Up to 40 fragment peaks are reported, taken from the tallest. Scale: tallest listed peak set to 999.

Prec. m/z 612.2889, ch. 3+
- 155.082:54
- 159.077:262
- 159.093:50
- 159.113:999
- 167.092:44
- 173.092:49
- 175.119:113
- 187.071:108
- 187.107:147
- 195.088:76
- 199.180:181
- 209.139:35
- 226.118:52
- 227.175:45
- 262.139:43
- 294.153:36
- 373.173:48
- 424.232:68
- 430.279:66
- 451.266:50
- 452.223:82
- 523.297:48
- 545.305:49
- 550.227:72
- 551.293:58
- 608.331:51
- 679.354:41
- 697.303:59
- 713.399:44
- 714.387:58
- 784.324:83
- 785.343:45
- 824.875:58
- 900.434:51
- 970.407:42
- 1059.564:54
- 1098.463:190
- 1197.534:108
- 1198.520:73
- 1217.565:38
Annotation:
W immonium 159.093
a_2 159.113
internal GH-CO 167.092
b_2 187.107
internal GH 195.088
b_3-H2O 226.118
y_2 262.139
internal GHV 294.153
y_3-NH3 373.173
y_4 550.227
y_6 784.324
y_15++ 824.875
y_7 970.407
y_9 1098.463
y_10 1197.534
Assignment: SVGSIGHVGAWSFC[Carbamidomethyl]QDK
Conf.: very high
Chemical formula: C80H119N23O25S
Intensity explained: 53%
Backbone bonds with an ion: 7 of 16
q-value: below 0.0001
Protein's organism: Cupriavidus metallidurans

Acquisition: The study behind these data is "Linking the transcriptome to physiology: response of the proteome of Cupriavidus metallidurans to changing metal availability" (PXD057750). Species sampled: Cupriavidus metallidurans CH34. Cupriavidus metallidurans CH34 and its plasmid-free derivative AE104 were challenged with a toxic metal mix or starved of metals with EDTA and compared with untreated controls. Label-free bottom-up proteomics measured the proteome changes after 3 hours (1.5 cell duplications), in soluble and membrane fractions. Experimental condition: medium: Tris-buffered mineral salt medium with sodium gluconate. Protease: trypsin. Note that the data were acquired on Orbitrap Exploris 480 with HCD fragmentation.